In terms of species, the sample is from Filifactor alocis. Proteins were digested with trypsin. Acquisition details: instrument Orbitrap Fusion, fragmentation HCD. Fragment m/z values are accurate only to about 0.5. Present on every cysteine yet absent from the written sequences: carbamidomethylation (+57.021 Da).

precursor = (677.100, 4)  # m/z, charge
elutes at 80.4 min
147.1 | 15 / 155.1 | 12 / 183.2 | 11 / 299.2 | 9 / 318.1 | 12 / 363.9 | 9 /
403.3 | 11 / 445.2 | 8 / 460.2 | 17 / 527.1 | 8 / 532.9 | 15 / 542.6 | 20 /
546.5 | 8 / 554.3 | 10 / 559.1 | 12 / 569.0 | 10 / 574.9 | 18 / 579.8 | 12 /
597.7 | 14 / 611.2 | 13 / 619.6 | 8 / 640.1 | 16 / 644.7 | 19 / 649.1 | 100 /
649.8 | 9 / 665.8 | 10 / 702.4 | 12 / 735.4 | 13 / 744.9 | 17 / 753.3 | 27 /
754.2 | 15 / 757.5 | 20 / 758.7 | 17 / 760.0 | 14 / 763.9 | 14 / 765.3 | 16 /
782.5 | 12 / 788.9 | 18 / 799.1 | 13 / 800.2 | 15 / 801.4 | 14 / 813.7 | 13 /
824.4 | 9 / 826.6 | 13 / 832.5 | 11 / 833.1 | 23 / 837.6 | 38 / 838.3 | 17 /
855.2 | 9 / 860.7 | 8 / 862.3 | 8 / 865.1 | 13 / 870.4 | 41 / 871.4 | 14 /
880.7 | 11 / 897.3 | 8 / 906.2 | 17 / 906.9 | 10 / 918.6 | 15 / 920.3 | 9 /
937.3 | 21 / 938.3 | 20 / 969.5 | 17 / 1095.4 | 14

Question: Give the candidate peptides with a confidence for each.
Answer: LPGYSTYLHPIDQNHVLGFGYSVK
Conf.: 99%

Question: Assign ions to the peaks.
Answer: y1 at 147.1; y7 at 757.5; y8 at 870.4; y9 at 969.5; y14 2+ at 788.9; y15 2+ at 837.6; y16 2+ at 906.2; y21 3+ at 813.7; b7 at 782.5; b16 2+ at 918.6; a2 at 183.2; y8 isotope at 871.4